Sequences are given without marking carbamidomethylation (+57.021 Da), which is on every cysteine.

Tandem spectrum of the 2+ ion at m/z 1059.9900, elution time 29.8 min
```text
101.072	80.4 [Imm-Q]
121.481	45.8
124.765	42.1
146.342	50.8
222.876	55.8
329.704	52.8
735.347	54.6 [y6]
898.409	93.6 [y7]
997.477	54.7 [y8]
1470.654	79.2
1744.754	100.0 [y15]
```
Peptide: VFQSSTSQEQVYNDCAKK 0.60

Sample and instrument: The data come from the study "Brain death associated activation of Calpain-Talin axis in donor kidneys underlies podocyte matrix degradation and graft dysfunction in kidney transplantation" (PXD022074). The analysed material came from Homo sapiens. Conditions of this sample: run type: fraction series; material: kidney cortex biopsy, pooled; fraction: gel slice 07. Protein digestion was performed with trypsin. Data were collected on Q Exactive HF.